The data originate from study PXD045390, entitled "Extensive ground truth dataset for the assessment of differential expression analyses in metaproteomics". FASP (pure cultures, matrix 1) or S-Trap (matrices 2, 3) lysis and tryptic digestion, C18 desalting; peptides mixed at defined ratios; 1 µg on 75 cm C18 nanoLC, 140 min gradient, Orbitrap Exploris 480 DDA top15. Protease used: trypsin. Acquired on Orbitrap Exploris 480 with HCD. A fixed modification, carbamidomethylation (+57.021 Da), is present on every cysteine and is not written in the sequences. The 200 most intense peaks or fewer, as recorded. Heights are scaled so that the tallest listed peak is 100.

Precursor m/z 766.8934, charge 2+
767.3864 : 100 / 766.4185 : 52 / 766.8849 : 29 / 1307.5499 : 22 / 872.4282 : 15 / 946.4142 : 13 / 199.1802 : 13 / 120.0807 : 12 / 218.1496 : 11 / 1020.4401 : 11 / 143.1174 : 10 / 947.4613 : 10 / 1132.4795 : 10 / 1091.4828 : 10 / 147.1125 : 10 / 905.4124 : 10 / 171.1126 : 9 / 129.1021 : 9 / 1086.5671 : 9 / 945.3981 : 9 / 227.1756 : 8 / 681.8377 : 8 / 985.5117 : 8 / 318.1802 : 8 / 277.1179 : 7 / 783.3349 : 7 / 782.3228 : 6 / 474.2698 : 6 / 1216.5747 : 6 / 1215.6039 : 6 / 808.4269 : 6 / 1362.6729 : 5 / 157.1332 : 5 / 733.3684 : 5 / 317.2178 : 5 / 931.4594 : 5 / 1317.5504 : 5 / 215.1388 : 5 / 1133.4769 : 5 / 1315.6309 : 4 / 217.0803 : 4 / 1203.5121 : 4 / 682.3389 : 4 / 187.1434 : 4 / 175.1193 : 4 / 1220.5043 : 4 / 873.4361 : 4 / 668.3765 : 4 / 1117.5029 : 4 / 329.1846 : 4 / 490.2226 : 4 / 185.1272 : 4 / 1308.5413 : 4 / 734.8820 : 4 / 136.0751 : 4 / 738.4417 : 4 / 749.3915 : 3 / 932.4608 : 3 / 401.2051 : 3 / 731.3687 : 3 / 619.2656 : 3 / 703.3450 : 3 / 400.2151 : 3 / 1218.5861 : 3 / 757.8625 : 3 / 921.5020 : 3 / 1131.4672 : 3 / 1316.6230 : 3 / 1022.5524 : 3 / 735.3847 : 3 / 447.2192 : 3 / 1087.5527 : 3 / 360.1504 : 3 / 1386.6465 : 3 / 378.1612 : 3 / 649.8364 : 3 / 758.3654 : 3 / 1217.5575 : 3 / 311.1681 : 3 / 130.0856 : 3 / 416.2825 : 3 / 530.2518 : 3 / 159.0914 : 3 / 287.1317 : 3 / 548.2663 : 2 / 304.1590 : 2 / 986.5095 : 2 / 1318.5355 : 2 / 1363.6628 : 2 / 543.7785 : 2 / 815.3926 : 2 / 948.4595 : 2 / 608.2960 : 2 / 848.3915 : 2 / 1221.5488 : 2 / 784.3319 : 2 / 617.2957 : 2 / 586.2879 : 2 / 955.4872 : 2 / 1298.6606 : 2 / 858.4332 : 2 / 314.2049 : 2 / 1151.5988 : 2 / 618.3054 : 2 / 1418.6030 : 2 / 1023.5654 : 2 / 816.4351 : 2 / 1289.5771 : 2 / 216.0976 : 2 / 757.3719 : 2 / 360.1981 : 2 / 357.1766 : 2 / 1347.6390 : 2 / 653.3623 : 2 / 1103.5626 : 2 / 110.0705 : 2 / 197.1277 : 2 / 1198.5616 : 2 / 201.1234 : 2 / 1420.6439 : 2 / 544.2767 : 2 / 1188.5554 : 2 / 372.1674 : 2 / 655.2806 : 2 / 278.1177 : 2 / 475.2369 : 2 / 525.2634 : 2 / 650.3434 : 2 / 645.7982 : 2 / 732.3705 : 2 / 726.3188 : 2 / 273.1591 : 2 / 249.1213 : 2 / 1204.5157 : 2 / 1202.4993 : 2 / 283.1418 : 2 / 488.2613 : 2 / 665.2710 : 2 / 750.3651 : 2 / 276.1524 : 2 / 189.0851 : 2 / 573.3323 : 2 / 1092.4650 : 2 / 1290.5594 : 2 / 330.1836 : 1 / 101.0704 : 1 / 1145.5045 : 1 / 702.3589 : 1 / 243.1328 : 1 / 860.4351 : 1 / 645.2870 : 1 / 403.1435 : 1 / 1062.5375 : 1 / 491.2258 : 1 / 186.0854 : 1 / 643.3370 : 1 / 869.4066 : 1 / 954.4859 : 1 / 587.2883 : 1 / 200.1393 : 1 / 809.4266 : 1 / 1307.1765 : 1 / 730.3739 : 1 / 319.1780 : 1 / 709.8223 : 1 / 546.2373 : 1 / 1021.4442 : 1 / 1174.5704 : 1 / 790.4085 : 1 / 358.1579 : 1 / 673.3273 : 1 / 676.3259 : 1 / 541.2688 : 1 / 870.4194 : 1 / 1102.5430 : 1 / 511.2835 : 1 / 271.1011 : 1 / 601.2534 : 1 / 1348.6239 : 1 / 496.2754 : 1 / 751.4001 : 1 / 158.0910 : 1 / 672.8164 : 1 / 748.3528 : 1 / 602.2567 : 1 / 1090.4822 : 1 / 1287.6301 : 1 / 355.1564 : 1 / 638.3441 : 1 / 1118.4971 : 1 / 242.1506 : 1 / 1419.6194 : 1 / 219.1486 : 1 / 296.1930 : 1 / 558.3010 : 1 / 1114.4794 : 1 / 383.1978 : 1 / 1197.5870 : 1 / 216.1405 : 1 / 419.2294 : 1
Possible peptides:
1. AVFETLGM[Oxidation]HDVVAK | 0.99
Monoisotopic mass: 1531.7705 Da; Error: +1.2 ppm; Bond coverage: 12 of 13; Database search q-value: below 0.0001; Observed mass: 1531.772 Da; Order not fixed by the main ion series: H9-D10
Peak assignments: 110.07 (H immonium), 120.08 (F immonium), 129.10 (y1-H2O), 130.09 (y1-NH3), 143.12 (a2), 147.11 (y1), 171.11 (b2), 200.14 (y2-H2O), 201.12 (y2-NH3), 218.15 (y2), 317.22 (y3), 318.18 (b3), 401.21 (int. ETLG), 416.28 (y4), 419.23 (a4), 447.22 (b4), 530.25 (b5-H2O), 543.78 (y10^2), 544.28 (y10^2+i), 548.27 (b5), 608.30 (y11^2), 643.34 (b6-H2O), 649.84 (y12-CH4SO^2), 650.34 (y12-CH4SO^2+i), 668.38 (y6), 673.33 (y12-NH3^2), 681.84 (y12^2), 682.34 (y12^2+i), 731.37 (y13^2), 808.43 (y8-CH4SO), 809.43 (y8-CH4SO+i), 815.39 (y7), 872.43 (y8), 873.44 (y8+i), 985.51 (y9), 986.51 (y9+i), 1086.57 (y10), 1117.50 (b10), 1118.50 (b10+i), 1151.60 (y11-CH4SO), 1197.59 (y11-H2O), 1198.56 (b11-H2O), 1215.60 (y11), 1216.57 (b11), 1287.63 (a12), 1315.63 (b12), 1316.62 (b12+i), 1362.67 (y12), 1386.65 (b13)
Probably co-isolated: ILSEADGDCVGIER/2 at m/z 767.36, with 175.12 (y1), 227.18 (b2), 304.16 (y2), 314.20 (b3), 474.27 (y4), 573.33 (y5), 733.37 (y6), 848.39 (y7), 905.41 (y8), 1020.44 (y9), 1091.48 (y10), 1307.55 (y12)